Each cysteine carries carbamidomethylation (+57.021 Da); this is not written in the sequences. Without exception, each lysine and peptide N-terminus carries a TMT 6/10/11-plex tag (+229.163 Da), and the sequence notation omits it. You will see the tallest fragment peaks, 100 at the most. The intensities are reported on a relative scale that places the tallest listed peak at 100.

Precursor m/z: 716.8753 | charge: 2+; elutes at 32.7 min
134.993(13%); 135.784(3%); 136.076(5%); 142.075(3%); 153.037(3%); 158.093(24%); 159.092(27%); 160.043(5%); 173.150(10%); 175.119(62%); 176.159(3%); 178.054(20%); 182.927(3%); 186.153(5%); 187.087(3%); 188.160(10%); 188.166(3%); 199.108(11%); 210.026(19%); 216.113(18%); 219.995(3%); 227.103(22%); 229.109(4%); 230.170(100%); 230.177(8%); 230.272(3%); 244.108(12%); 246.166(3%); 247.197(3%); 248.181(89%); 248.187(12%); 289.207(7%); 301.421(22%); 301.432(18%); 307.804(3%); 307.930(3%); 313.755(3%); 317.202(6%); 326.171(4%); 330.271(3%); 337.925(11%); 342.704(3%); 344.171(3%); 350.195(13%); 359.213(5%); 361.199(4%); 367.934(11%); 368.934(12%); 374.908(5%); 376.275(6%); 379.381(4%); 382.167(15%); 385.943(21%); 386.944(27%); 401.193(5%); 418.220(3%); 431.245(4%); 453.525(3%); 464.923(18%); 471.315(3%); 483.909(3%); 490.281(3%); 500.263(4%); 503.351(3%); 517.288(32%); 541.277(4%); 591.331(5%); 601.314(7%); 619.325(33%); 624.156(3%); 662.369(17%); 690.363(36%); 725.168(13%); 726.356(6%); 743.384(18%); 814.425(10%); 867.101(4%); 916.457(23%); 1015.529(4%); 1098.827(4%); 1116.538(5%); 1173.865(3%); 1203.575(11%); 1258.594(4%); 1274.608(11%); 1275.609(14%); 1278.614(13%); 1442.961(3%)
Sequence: SGGSTAPEVGWR
P(correct): 99%
Alternative assignments: -
Chemical formula: C59[13C]4H98N17[15N]O20
Monoisotopic mass: 1431.7309 Da
Precursor error: +3.6 ppm
Backbone bonds with an ion: 8 of 11
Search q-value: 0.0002
Measured neutral mass: 1431.736 Da
Order taken from the database: S4-T5, P7-E8
Ions assigned:
mz,ion
158.093,y(1)-NH3+
159.092,W immonium
175.119,y(1)+
230.170,intact tag
289.207,a(1)+
317.202,b(1)+
326.171,internal PEV
344.171,y(2)-NH3+
361.199,y(2)+
401.193,y(3)-NH3+
418.220,y(3)+
431.245,b(3)+
500.263,b(4)-H2O+
517.288,y(4)+
591.331,a(5)+
601.314,b(5)-H2O+
619.325,b(5)+
662.369,a(6)+
690.363,b(6)+
726.356,y(6)-NH3+
743.384,y(6)+
814.425,y(7)+
916.457,b(8)+
1015.529,b(9)+
1116.538,y(11)+

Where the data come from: The biological source of the sample is Mus musculus. Conditions of this sample: run type: fraction series; material: hippocampus; time: 12 months of age; extract: RIPA-insoluble fraction (8 M urea, 2% SDS); tmt mix: wild type and N40K transgenic; fraction: 33. Cleavage enzyme: trypsin. Which instrument and fragmentation? Q Exactive HF and HCD.